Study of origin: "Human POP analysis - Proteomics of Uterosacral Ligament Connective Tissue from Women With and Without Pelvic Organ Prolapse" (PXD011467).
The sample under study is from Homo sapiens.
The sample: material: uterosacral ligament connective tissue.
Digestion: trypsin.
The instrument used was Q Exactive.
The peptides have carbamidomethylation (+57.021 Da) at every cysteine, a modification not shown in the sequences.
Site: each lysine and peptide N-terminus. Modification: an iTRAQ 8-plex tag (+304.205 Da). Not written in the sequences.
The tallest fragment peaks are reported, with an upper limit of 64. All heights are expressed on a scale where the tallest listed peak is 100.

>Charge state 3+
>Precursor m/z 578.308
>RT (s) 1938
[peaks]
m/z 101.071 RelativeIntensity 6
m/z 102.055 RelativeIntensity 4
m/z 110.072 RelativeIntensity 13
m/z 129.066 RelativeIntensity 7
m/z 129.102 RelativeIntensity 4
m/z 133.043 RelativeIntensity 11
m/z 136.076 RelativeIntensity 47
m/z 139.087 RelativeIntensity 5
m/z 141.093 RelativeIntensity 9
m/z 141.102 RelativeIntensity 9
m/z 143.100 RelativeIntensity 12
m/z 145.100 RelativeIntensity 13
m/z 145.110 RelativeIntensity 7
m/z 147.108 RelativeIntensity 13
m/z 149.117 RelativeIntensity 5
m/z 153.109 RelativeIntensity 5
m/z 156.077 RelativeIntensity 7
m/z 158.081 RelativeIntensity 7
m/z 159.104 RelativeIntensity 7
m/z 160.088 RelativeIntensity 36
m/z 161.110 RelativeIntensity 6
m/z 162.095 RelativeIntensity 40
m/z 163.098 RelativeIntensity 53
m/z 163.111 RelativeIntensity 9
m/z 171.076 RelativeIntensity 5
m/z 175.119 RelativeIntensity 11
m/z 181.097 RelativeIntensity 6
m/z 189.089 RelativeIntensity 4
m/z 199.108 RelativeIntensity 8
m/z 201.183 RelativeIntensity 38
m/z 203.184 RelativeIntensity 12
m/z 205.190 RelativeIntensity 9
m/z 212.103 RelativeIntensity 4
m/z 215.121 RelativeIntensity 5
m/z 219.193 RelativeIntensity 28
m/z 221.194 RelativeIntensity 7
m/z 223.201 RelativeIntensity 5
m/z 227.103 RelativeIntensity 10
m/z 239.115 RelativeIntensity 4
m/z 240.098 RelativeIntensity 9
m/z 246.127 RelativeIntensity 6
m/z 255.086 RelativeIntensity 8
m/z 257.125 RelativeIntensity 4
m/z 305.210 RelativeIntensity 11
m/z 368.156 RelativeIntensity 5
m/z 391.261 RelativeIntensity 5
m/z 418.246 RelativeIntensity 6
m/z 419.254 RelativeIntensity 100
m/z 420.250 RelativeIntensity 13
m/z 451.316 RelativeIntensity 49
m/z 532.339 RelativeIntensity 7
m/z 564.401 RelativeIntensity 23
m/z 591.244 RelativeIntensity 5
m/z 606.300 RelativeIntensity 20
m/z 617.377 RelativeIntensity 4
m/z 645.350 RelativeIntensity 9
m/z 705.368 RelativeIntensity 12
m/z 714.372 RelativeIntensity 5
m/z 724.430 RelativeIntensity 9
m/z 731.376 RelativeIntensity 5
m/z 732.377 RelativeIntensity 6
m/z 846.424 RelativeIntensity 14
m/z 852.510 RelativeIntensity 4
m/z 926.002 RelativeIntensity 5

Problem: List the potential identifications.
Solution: NPESNYCLK
How sure: 0.99
Could also be: none

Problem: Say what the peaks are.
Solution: 419.254 b1, 451.316 y1, 136.076 Imm-Y, 564.401 y2, 846.424 b5, 305.210 whole tag, 133.043 Imm-C(cam), 645.350 b3, 724.430 y3, 732.377 b4, 714.372 b4-H2O, 391.261 a1, 102.055 Imm-E

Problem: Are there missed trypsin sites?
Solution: Zero.

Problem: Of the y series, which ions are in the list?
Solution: y1, y2 and y3.

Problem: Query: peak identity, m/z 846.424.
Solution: The ion at m/z 846.424 is b5, corresponding to the first 5 residues (NPESN), charge 1+.

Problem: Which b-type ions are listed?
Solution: b1, b3, b4 and b5.